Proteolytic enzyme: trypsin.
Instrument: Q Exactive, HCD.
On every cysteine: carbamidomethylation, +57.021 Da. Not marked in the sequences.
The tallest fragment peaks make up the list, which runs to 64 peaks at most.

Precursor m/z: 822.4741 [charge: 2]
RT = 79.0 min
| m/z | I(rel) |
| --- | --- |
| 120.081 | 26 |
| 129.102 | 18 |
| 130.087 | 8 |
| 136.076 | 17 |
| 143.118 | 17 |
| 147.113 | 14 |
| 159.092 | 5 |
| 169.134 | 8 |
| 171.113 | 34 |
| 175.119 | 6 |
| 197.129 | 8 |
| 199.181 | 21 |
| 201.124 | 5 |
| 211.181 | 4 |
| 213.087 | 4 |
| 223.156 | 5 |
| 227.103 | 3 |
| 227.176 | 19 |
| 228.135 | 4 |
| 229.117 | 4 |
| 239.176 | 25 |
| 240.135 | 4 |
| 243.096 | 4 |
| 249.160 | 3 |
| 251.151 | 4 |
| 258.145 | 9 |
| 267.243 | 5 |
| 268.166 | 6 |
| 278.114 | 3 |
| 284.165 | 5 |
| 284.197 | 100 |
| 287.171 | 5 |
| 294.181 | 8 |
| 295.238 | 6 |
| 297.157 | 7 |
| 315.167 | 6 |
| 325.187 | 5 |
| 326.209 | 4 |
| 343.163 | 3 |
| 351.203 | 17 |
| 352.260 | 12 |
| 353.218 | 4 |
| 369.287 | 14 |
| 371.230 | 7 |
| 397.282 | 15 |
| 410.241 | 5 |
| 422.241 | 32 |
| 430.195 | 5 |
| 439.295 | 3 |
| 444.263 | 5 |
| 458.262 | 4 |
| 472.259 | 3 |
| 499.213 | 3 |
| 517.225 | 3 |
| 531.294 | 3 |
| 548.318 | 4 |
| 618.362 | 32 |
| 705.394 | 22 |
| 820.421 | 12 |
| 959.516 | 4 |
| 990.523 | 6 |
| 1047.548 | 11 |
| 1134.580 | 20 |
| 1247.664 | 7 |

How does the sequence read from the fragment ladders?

Precursor m/z = 822.4741, charge = 2+, neutral mass = 1642.934 Da.

From a start of water plus a proton (19.018), the y ions read from the C-terminal end:
y1 147.113: +128.095 = K
y2 294.181: +147.068 = F
y3 351.203: +57.022 = G
y4 422.241: +71.038 = A
y6 618.362: +196.121 = a gap that could be P + V
y7 705.394: +87.032 = S
y8 820.421: +115.027 = D
y10 990.523: +170.102 = a gap that could be A + V, or G + L/I
y11 1047.548: +57.025 = G
y12 1134.580: +87.032 = S
y13 1247.664: +113.084 = L/I
How far from the last y ion to MH+? 396.28 = a gap, not read here

Series: b; read from: N-terminus; start: a proton (1.007):
b2 171.113: +170.106 = a gap that could be A + V, or G + L/I
b3 284.197: +113.084 = L/I
b4 397.282: +113.085 = L/I

Together the steps give [170.106 Da]LLLSG[170.102 Da]DS[196.121 Da]AGFK, with each open stretch written as its mass. Each L may be isoleucine.

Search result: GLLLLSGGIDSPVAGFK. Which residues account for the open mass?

170.106 = GL (calculated 170.106)
170.102 = GI (calculated 170.106)
196.121 = PV (calculated 196.121)
The peptide's calculated mass is 1642.929 Da.

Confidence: confident
Marked peaks: imm(F) = 120.08; y1-H2O = 129.10; y1-NH3 = 130.09; a2 = 143.12; y1 = 147.11; int. PV-CO = 169.13; b2 = 171.11; int. PV = 197.13; int. LL-CO = 199.18; int. LS = 201.12; int. LL = 227.18; int. GGI = 228.14; int. ID = 229.12; int. LSG-H2O = 240.14; int. LSG = 258.15; int. PVA = 268.17; b3 = 284.20; y2 = 294.18; int. LSGG = 315.17; int. PVAG = 325.19; int. GGID = 343.16; y3 = 351.20; a4 = 369.29; int. LLSG = 371.23; b4 = 397.28; y4 = 422.24; int. PVAGF = 472.26; y6 = 618.36; y7 = 705.39; y8 = 820.42; y10 = 990.52; y11 = 1047.55; y12 = 1134.58; y13 = 1247.66